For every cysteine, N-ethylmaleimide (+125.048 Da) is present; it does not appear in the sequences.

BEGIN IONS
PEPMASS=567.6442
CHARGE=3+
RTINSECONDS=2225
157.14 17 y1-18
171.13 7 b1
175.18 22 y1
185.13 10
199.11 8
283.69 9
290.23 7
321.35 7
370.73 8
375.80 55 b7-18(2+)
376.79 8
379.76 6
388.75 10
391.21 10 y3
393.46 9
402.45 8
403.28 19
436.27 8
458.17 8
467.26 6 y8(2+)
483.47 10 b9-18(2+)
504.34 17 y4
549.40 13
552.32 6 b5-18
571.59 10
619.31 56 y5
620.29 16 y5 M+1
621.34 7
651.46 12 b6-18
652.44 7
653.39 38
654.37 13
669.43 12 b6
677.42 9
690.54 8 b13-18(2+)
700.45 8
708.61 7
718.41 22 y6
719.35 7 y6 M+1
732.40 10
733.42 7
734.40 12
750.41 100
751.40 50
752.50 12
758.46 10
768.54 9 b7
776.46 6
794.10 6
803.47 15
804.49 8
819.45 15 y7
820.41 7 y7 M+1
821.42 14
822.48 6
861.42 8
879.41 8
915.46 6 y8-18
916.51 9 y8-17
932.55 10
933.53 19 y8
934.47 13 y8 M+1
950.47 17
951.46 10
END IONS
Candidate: [+42.0106]-KKAEAVVNTVDISER
Assignment confidence: fairly high, 85%
Formula: C72H125N21O26 | Calculated mass: 1699.9105 Da

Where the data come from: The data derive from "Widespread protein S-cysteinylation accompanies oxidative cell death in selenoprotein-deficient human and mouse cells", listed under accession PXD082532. The study's record names Homo sapiens and Mus musculus. Experimental condition: extract: in-gel tryptic digest. Proteolysis was carried out with trypsin. Fragmentation by HCD; spectra measured on Orbitrap Fusion Lumos. Fragments were measured at unit resolution, so match them within 0.5 m/z.